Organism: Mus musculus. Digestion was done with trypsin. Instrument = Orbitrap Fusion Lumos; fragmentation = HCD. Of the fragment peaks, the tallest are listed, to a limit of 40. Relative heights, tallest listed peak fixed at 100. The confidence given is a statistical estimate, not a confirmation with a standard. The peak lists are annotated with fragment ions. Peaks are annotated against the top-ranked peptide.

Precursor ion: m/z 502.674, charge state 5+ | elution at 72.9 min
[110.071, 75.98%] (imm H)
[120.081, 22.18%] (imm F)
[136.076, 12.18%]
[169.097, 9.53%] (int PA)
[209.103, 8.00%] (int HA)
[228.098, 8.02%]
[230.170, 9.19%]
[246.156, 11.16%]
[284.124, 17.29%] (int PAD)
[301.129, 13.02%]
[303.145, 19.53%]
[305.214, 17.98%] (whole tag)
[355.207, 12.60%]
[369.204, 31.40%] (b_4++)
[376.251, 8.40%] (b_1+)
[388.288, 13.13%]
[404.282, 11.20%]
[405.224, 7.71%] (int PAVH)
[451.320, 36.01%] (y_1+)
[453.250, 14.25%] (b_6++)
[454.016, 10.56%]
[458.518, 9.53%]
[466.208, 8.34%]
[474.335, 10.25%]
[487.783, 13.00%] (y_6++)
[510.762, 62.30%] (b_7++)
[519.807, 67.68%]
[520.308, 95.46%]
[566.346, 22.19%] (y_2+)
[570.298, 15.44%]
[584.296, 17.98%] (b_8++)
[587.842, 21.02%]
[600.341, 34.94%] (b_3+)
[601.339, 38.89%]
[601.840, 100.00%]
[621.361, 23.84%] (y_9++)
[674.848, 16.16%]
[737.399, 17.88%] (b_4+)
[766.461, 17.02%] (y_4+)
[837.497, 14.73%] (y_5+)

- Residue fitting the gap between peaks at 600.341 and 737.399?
  A gap of 137.058 fits histidine (H), residue mass 137.059.

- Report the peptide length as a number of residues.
  It contains 18 residues.

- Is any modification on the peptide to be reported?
  Yes. Mods: a TMTpro tag on the N-terminus and a TMTpro tag on K18.

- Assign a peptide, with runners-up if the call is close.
  [TMTpro]-ASHHPADFTPAVHASLDK[TMTpro]
Posterior probability: 99%

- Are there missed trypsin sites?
  It has none.